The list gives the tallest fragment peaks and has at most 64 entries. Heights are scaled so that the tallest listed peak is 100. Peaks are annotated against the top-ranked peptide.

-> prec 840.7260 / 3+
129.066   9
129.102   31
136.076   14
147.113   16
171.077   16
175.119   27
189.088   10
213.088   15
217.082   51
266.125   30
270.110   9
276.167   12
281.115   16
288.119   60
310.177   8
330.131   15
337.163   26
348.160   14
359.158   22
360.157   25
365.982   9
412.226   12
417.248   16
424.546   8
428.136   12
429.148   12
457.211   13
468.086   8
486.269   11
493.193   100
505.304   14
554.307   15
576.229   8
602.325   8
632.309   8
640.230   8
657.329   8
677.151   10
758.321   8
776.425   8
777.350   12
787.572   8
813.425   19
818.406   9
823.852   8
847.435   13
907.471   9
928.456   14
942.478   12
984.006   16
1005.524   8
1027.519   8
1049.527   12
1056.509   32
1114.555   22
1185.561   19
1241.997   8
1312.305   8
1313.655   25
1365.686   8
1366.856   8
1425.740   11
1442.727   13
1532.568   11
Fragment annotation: y1 175.119; y3 417.248; y4 554.307; y7 813.425; y8 928.456; y9 1056.509; y10 1185.561; y11 1313.655; y11++ 657.329; y16++ 942.478; b2 217.082; b3 288.119; b4 359.158; b3-H2O 270.110; a2 189.088; int. AEE 330.131
Rank 1: TDAAMM(ox)AEELKKEQDTSAHLER
Assignment confidence: 0.70
Other possibilities: TDAAM(ox)MAEELKKEQDTSAHLER [0.30]
Precursor neutral mass: 2519.156 Da

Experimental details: Sample source (organism): Homo sapiens. Recorded for this sample: clinical group: histologically normal; time: fetal; material: heart; extract: basic reversed-phase peptide fractionation; method: basic reversed-phase fractionation, LTQ Orbitrap Elite; fraction: 18. Fragmentation | HCD.